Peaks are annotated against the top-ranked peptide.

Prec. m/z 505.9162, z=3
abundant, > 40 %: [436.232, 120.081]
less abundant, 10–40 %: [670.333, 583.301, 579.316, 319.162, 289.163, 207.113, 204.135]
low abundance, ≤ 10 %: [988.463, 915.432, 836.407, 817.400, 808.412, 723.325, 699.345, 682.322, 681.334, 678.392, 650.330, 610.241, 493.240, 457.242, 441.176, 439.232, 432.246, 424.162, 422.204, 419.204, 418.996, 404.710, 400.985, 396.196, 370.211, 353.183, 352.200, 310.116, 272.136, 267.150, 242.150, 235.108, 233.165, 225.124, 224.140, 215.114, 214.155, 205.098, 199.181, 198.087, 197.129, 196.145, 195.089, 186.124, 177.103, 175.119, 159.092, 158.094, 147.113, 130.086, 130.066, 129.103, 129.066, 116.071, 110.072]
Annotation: {"175.119": "y1 +R", "289.163": "y3 +GG", "436.232": "y4 +F", "583.301": "y5 +F", "670.333": "y6 +S", "817.400": "y7 +F", "988.463": "y10 +GGG", "242.150": "b2 +QL", "370.211": "b3 +Q", "457.242": "b4 +S", "699.345": "b8", "158.094": "y1-NH3", "215.114": "y2-NH3", "272.136": "y3-NH3", "419.204": "y4-NH3", "224.140": "b2-H2O", "225.124": "b2-NH3", "352.200": "b3-H2O", "353.183": "b3-NH3", "439.232": "b4-H2O", "681.334": "b8-H2O", "682.322": "b8-NH3", "915.432": "b10-H2O", "214.155": "a2", "129.066": "AG internal", "177.103": "GF-CO internal", "205.098": "GF internal", "207.113": "FS-CO internal", "235.108": "FS internal", "120.081": "immonium F"}
Rank 1: QLQSAGGGFSFFGGR
Posterior probability: 99%
Elemental formula: C68H98N20O20
Precursor error: +0.1 ppm
Source protein: Vesicular-fusion protein sec17 (FUG_LOCUS356266, A0A4U9F9Y6)
Organism: Gibberella zeae
Residues the ladder does not order: Q1-L2
Likely interfering peptide: LLGHDNWVFLDGK, charge 3, m/z 505.26; its peaks: y1 147.113, y2 204.135, y3 319.162, y4 432.246, y5 579.316, b6 650.330, b7 836.407

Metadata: Derived from Fusarium graminearum. The study characterises heat shock-induced stress granule-like structures in the wheat pathogen Fusarium graminearum, using purification followed by RNA-seq and proteomics. Proteins in the stress granule-enriched fraction were compared with whole-cell lysate under heat shock to find putative stress granule components, such as the mRNA export factor FgYra1. Recorded for this sample: extract: stress granule-enriched fraction. The digesting enzyme was trypsin. Measurements were performed with Q Exactive as the instrument.